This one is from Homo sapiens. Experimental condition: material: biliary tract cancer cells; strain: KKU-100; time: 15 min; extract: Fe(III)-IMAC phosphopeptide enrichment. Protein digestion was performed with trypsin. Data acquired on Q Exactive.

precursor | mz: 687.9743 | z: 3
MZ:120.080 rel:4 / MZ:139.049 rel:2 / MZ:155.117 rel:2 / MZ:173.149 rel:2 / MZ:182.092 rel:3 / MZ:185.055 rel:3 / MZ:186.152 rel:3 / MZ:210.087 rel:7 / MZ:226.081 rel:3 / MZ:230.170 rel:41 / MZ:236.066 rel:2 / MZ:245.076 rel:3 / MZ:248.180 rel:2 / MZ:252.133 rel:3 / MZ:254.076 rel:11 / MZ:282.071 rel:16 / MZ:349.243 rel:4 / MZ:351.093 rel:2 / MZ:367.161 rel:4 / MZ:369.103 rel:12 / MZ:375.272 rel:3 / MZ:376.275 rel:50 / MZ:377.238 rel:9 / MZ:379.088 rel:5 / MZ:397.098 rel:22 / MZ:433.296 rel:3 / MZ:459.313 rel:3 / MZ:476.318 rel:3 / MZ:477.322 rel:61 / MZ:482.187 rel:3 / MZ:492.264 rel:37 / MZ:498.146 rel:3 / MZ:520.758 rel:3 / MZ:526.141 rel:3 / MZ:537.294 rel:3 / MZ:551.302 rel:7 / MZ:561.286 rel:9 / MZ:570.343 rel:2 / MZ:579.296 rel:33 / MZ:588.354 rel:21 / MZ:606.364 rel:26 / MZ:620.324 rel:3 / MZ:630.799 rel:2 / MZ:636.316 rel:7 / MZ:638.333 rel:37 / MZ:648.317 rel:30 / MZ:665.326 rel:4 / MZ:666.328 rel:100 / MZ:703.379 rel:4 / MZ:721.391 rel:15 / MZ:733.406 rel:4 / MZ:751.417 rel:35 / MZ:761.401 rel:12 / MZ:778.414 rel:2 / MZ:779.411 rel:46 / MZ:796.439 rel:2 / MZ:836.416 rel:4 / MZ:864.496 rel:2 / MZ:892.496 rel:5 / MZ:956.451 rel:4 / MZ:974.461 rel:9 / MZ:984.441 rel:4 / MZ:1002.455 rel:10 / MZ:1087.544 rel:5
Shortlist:
  [+229.1629]-FDSSLLS[+79.9663]S[+79.9663]DDETK[+229.1629] 99%
Molecular formula: C76[13C]8H136N16[15N]2O37P2
Matched intensity: 76%
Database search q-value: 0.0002
Organism: Homo sapiens
Measured neutral mass: 2060.901 Da
Fragment annotation:
y1	376.28
y2	477.32
y3	606.36
y4	721.39
y5	836.42
b1	377.24
b2	492.26
b3	579.30
b4	666.33
b5	779.41
b6	892.50
y2-H2O	459.31
y3-H2O	588.35
y4-H2O	703.38
b3-H2O	561.29
b4-H2O	648.32
b5-H2O	761.40
a1	349.24
a3	551.30
a4	638.33
a5	751.42
a6	864.50
internal DE	245.08
F immonium	120.08
tag ion	230.17